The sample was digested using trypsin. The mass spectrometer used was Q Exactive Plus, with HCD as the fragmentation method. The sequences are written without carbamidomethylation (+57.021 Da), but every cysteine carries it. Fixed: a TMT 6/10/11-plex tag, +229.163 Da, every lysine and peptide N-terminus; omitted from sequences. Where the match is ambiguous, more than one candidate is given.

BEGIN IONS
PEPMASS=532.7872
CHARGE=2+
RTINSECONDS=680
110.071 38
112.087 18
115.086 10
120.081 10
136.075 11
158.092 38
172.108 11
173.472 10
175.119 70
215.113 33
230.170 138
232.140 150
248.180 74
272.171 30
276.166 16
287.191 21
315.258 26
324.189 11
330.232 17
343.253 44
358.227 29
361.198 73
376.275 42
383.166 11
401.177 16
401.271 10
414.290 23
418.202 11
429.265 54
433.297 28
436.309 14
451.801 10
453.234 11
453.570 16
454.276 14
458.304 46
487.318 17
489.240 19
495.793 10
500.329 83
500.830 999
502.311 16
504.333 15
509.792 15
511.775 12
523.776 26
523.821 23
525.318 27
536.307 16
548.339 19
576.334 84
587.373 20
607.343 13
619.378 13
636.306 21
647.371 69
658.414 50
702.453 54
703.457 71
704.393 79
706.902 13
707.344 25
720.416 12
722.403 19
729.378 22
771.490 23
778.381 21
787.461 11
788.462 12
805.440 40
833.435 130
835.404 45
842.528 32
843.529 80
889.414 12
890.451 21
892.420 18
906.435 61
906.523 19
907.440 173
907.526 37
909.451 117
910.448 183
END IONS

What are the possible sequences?
GAAFAGEGR
Posterior probability: 99%

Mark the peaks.
imm. R-NH3 112.087, imm. F 120.081, y1-NH3 158.092, y1 175.119, y2-NH3 215.113, cleaved tag 230.170, y2 232.140, b1 287.191, a2 330.232, b2 358.227, y4-NH3 401.177, a3 401.271, y4 418.202, b3 429.265, y5 489.240, precursor-H2O++ 523.776, a4 548.339, b4 576.334, a5 619.378, y6 636.306, b5 647.371, b6 704.393, y7 707.344, y8 778.381, a7 805.440, b7 833.435, b8 890.451